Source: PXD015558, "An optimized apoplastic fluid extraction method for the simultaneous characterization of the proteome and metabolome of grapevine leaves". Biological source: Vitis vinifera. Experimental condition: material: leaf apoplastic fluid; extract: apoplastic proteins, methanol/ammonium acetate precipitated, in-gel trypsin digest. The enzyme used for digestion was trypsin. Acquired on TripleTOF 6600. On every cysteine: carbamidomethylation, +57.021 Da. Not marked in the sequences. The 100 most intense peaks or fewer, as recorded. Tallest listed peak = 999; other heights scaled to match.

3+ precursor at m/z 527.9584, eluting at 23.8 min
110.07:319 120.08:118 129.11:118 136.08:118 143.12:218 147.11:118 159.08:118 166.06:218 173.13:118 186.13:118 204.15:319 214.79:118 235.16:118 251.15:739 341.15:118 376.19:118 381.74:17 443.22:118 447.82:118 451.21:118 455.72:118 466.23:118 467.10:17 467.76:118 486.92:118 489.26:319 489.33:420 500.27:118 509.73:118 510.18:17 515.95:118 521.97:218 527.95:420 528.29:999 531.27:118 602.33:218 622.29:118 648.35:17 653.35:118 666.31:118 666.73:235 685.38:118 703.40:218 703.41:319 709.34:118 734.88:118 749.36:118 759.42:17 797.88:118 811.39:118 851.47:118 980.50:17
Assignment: IHTNKDGITLIGDGK [99%]
Mods: none
Precursor mass error: +0.7 ppm
Intensity explained: 36%
Backbone bonds with an ion: 9 of 14
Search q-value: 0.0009
Precursor neutral mass: 1580.853 Da
Order not shown by the fragments: T3-N4, K5-D6, G7-I8, G12-G14
Annotated peaks: 110.07 imm H, 147.11 y(1), 251.15 b(2), 376.19 y(4), 466.23 b(4), 489.26 y(5), 521.97 precursor-18^3, 527.95 precursor^3, 602.33 y(6), 685.38 y(7)-18, 703.40 y(7), 709.34 b(6), 734.88 y(14)^2, 749.36 b(7)-17, 980.50 b(9)